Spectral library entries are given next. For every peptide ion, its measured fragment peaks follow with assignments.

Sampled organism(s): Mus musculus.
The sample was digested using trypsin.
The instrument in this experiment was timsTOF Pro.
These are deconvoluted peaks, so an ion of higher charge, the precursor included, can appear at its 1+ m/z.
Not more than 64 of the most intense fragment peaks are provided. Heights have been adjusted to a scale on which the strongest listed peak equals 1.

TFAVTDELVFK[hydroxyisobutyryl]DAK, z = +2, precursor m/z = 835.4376
221.126 [0.037] a2
249.123 [0.023] b2
318.185 [0.014]
320.159 [0.066] b3
333.181 [0.020] y3
391.235 [0.019] a4
392.238 [0.020]
417.251 [0.012]
419.228 [0.061] b4
431.194 [0.012]
459.207 [0.016] TDEL internal
487.223 [0.024]
502.268 [0.015] b5-H2O
506.187 [0.025]
547.310 [0.041] y4
589.361 [0.011]
635.299 [0.032] b6
644.286 [0.016]
648.347 [0.021]
676.364 [0.013] y5-H2O
694.376 [0.182] y5
712.352 [0.011]
719.406 [0.019]
720.313 [0.026]
722.841 [0.013]
755.878 [0.015]
756.432 [0.012]
757.841 [0.014]
764.339 [0.050] b7
793.445 [0.118] y6
799.860 [0.014]
808.347 [0.013]
815.380 [0.016]
827.509 [0.012]
828.366 [0.038]
837.468 [0.039]
877.432 [0.084] b8
906.532 [0.060] y7
913.939 [0.011]
952.515 [0.062]
958.461 [0.011]
976.495 [0.016] b9
1022.503 [0.021]
1035.570 [0.056] y8
1077.065 [0.013]
1105.553 [0.012] b10-H2O
1123.573 [0.012] b10
1150.597 [0.118] y9
1251.646 [0.202] y10
1253.662 [0.032]
1296.755 [0.012]
1337.715 [0.023] b11
1350.705 [0.019] y11
1421.748 [0.062] y12
1421.769 [0.031]
1469.696 [0.017]
1627.723 [0.063]
1651.854 [0.073]
1653.743 [0.027]
1654.839 [0.032]
1669.853 [1.000]
1672.755 [0.488]
1728.812 [0.026]
2201.000 [0.012]
Match confidence: probable